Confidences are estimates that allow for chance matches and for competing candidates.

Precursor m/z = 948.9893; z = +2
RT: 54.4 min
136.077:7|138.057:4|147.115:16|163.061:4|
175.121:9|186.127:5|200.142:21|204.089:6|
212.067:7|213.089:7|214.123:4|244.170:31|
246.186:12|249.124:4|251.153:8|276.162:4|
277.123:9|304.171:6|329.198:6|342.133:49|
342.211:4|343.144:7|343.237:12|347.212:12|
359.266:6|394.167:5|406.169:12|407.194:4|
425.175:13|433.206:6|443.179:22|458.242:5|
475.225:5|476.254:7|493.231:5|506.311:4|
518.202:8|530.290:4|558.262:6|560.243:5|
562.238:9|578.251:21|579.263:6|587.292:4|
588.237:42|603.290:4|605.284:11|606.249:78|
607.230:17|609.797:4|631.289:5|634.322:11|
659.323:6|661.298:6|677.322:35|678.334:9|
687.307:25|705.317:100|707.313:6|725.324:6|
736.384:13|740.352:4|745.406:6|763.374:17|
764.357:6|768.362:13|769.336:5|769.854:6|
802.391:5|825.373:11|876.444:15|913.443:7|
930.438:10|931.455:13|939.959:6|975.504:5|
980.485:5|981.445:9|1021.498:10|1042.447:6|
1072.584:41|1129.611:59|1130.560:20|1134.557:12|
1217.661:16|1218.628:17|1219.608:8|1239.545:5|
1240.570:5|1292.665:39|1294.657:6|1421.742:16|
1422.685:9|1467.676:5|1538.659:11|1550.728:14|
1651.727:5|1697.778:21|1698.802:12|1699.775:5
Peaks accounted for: 147.115 = y1; 246.186 = y2; 359.266 = y3; 634.322 = y5; 763.374 = y6; 876.444 = y7; 975.504 = y8; 1072.584 = y9; 1129.611 = y10; 1292.665 = y11; 1550.728 = y13; 1697.778 = y14; 913.443 = y15^2; 200.142 = b2; 347.212 = b3; 476.254 = b4; 605.284 = b5; 768.362 = b6; 825.373 = b7; 1021.498 = b9; 1538.659 = b13; 769.854 = b13^2; 329.198 = b3-18; 458.242 = b4-18; 587.292 = b5-18; 939.959 = prec-18^2; 136.077 = imm Y
Candidates: {"AKFEEYGPVIEC[+57.0215]DIVK": 0.99}
Elemental formula: C86H133N19O27S | Bonds covered: 14 of 15 | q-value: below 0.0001 | Observed mass: 1895.964 Da | Order not fixed by the main ion series: C12-D13

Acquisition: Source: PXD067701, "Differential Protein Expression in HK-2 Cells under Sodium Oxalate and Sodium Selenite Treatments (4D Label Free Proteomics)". The sample was sourced from Homo sapiens. Conditions of this sample: strain: HK-2; material: cells; treatment: sodium oxalate. Protein digestion was performed with trypsin. The instrument was Q Exactive, and the fragmentation method was HCD.